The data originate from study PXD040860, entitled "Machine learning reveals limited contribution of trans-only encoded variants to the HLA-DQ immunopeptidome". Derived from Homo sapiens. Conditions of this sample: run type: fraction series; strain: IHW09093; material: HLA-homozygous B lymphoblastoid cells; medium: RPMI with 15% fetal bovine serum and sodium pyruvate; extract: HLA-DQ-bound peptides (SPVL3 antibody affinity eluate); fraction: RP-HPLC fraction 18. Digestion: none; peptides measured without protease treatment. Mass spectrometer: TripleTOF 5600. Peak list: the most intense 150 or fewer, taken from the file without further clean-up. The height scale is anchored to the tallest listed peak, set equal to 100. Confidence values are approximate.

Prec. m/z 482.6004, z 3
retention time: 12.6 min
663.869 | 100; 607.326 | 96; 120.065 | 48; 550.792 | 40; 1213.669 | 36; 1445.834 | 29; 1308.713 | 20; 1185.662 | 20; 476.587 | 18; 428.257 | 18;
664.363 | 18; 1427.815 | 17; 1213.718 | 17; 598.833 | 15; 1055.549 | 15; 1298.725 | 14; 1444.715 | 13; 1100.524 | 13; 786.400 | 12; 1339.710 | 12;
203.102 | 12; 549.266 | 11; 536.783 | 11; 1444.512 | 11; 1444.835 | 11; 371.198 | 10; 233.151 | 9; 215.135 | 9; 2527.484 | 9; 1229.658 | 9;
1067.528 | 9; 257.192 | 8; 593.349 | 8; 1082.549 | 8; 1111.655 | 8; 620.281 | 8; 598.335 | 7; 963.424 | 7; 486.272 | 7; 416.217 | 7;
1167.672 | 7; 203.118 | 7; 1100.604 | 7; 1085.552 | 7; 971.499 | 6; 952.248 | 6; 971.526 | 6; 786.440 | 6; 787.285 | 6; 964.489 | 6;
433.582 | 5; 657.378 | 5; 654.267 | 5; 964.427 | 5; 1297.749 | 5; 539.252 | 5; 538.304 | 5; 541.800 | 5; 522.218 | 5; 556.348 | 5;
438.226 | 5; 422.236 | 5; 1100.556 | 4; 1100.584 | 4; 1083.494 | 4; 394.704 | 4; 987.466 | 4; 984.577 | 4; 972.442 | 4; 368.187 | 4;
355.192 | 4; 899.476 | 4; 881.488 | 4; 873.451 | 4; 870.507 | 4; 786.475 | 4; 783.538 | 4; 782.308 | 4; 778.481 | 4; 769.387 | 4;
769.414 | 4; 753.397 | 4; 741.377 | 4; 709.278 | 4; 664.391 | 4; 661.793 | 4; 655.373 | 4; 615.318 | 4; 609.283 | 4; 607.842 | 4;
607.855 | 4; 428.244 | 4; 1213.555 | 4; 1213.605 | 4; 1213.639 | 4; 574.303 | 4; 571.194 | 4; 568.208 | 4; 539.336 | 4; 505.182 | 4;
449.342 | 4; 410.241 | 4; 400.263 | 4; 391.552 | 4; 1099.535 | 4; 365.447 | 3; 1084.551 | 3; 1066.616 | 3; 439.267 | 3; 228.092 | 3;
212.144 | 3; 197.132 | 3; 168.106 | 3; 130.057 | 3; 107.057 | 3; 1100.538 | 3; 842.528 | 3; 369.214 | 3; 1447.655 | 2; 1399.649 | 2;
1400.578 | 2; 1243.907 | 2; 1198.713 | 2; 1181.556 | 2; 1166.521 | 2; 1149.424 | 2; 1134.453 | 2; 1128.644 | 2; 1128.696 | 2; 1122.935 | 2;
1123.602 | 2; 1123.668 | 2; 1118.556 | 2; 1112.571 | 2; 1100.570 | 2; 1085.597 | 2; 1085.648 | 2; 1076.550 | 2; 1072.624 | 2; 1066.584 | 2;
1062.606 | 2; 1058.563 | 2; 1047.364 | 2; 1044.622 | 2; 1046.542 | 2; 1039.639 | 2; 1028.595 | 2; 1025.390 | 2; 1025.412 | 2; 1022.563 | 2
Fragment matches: 120.065 y1, 233.151 y2, 428.244 b4, 556.348 b5, 657.378 b6, 786.440 b7, 422.236 b8^2, 971.526 b9, 486.272 b9^2, 1100.556 b10, 550.792 b10^2, 1213.639 b11, 607.326 b11^2, 663.869 b12^2, 215.135 y2-H2O, 873.451 y8-NH3, 410.241 b4-H2O, 539.336 b5-NH3, 769.414 b7-NH3, 1082.549 b10-H2O, 1083.494 b10-NH3, 541.800 b10-H2O^2, 598.335 b11-H2O^2, 598.833 b11-NH3^2, 1308.713 b12-H2O, 655.373 b12-NH3^2, 400.263 a4, 1185.662 a11, 476.587 precursor-H2O^3, 371.198 internal-QEL, 416.217 internal-KTEG, 428.257 internal-GEIK, 664.363 b12^2+i
ID: KGEIKTEGQELIT
How sure: 99%
Not ruled out: nothing close
Molecular formula: C62H108N16O23 | Theoretical neutral mass: 1444.7773 Da | Mass error: +1.4 ppm | Share of listed intensity explained: 45% | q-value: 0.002 | From protein: Interferon gamma receptor 1 (IFNGR1, P15260) | Position in protein: 435-447 | Protein's organism: Homo sapiens | Neutral mass: 1444.779 Da | Residues the ladder does not order: K1-I4